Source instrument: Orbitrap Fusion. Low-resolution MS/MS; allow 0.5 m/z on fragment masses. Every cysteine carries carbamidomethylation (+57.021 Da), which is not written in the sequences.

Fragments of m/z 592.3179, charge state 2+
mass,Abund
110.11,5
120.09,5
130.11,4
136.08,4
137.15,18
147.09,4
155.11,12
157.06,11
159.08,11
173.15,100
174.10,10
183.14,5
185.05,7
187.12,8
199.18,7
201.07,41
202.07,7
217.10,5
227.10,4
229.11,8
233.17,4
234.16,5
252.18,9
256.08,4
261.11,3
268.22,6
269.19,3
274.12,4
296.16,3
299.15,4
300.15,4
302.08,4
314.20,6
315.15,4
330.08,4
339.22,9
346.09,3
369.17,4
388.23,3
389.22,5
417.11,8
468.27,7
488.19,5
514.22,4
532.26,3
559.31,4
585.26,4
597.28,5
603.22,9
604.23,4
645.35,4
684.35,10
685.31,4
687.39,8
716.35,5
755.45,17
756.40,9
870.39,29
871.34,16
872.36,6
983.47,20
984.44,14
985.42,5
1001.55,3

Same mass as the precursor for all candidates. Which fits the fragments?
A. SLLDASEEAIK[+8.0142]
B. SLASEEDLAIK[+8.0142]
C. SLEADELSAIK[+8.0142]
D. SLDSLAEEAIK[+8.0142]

A - SLLDASEEAIK[+8.0142].

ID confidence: 0.99
Interpreted peaks: 173.15 -> a2, 201.07 -> b2, 870.39 -> y8, 983.47 -> y9, 137.15 -> y1-H2O, 755.45 -> y7, 871.34 -> y8 M+1, 984.44 -> y9 M+1, 155.11 -> y1, 684.35 -> y6, 756.40 -> y7 M+1, 339.22 -> y3, 468.27 -> y4, 314.20 -> b3, 268.22 -> y2, 183.14 -> b2-H2O, 716.35 -> b7, 597.28 -> y5, 685.31 -> y6 M+1, 559.31 -> a6, 299.15 -> y5^2+, 296.16 -> b3-H2O